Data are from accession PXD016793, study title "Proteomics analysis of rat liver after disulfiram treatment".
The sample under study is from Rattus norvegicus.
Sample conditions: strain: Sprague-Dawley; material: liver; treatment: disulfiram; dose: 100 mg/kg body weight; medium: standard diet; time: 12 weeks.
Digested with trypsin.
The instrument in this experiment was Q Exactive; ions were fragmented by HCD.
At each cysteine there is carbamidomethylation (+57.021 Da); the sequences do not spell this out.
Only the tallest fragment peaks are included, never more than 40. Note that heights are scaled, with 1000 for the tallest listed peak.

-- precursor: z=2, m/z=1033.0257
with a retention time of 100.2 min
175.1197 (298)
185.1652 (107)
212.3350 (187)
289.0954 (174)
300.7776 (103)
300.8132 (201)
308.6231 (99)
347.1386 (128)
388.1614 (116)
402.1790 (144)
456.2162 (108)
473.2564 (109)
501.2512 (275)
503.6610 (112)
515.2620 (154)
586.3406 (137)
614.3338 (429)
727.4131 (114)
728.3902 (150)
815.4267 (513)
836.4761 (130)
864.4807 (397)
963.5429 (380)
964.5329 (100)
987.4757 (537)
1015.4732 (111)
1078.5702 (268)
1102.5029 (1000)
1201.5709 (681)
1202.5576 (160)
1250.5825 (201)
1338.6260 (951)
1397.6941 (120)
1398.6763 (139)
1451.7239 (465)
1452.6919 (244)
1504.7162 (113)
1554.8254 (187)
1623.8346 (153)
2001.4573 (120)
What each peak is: y(1) at 175.1197, a(2) at 185.1652, internal GCA at 289.0954, internal GCAI at 402.1790, a(5) at 473.2564, b(5) at 501.2512, a(6) at 586.3406, b(6) at 614.3338, b(7) at 727.4131, y(6) at 728.3902, y(7) at 815.4267, b(8) at 864.4807, b(9) at 963.5429, y(9) at 987.4757, b(10) at 1078.5702, y(10) at 1102.5029, y(11) at 1201.5709, y(12) at 1338.6260, y(13) at 1451.7239
Potential peptides:
1) LVGCAIIHVN(deam)GDSPEEVVR: 99%
Modified residues: deamidation on N10
Elemental formula: C88H145N25O30S
Precursor error: +2.8 ppm
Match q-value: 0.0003
Observed mass: 2064.037 Da